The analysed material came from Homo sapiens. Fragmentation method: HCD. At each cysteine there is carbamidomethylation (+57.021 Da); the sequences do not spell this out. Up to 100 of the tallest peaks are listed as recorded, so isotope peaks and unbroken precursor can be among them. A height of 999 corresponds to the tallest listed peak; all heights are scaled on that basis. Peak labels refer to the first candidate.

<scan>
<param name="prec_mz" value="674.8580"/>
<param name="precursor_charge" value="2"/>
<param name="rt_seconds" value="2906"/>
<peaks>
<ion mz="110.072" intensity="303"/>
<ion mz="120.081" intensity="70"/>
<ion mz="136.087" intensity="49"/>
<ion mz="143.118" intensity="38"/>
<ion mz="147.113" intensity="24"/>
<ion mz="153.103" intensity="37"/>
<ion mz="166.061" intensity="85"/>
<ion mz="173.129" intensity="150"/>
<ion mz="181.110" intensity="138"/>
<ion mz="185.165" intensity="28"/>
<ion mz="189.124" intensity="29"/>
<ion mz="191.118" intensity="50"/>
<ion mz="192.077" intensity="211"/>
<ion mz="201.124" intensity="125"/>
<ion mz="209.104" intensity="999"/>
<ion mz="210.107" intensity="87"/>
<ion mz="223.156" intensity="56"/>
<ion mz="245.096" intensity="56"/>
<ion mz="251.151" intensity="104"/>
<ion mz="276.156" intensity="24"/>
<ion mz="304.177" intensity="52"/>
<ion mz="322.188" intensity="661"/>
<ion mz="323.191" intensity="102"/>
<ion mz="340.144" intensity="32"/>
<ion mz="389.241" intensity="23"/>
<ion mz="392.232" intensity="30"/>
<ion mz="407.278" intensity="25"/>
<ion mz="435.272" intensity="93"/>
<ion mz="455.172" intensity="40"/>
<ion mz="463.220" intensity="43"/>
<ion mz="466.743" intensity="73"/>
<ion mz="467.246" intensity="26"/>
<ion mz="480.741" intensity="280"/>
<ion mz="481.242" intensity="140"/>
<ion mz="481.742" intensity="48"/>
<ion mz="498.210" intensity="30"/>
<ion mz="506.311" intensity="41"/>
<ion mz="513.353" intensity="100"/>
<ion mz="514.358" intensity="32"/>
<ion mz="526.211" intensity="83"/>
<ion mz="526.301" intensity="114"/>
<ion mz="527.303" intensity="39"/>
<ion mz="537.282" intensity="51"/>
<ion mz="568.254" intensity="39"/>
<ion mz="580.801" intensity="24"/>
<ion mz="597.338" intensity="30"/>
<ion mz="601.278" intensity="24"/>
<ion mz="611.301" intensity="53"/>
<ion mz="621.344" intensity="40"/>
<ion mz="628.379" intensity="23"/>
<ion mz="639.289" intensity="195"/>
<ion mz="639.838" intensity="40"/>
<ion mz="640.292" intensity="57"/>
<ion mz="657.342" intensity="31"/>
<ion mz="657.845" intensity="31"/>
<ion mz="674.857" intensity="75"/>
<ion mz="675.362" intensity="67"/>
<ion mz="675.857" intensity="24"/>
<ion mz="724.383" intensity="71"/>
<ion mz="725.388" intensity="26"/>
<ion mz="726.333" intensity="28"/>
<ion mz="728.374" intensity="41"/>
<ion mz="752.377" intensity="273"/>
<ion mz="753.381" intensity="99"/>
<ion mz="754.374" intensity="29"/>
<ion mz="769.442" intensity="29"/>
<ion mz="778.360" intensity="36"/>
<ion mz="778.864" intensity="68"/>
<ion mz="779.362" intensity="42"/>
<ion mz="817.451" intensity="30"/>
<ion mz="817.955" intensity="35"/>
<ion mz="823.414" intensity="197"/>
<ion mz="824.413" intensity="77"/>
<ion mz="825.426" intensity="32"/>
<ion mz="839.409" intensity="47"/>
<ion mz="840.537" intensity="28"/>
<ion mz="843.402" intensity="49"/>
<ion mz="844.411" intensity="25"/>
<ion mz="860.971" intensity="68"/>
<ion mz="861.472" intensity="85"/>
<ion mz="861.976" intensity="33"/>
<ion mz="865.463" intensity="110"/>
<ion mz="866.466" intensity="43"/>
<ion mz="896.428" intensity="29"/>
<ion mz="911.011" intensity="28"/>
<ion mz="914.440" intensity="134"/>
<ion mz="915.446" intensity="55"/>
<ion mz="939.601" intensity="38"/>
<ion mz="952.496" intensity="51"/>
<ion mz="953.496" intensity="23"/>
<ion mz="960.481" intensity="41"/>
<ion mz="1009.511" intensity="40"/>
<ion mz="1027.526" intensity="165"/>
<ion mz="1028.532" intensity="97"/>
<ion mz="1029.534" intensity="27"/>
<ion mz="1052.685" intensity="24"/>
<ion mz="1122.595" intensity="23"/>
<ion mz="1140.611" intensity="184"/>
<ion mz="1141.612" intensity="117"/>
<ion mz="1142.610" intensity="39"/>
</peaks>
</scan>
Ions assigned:
* 189.124 = y2
* 276.156 = y3
* 389.241 = y4
* 526.301 = y5
* 597.338 = y6
* 728.374 = y7
* 843.402 = y8
* 914.440 = y9
* 1027.526 = y10
* 1140.611 = y11
* 209.104 = b2
* 322.188 = b3
* 435.272 = b4
* 506.311 = b5
* 752.377 = b7
* 823.414 = b8
* 960.481 = b9
* 480.741 = b9^2
* 537.282 = b10^2
* 580.801 = b11^2
* 896.428 = y9-H2O
* 1009.511 = y10-H2O
* 1122.595 = y11-H2O
* 304.177 = b3-H2O
* 181.110 = a2
* 407.278 = a4
* 724.383 = a7
* 674.857 = precursor^2
* 173.129 = int IS-CO
* 201.124 = int IS
* 223.156 = int HL-CO
* 251.151 = int HL
* 340.144 = int MAH
* 455.172 = int DMAH
* 110.072 = imm. H
* 210.107 = b2 iso1
* 323.191 = b3 iso1
* 481.242 = b9^2 iso1
* 481.742 = b9^2 iso2
* 527.303 = y5 iso1
* 675.362 = precursor^2 iso1
* 725.388 = a7 iso1
* 753.381 = b7 iso1
* 824.413 = b8 iso1
* 844.411 = y8 iso1
* 915.446 = y9 iso1
* 1028.532 = y10 iso1
* 1029.534 = y10 iso2
* 1141.612 = y11 iso1
* 1142.610 = y11 iso2
First choice: AHLLADMAHISGL (high)
Formula: C59H97N17O17S; Monoisotopic mass: 1347.6969 Da; Error: +3.4 ppm; Protein's organism: Homo sapiens; Measured neutral mass: 1347.701 Da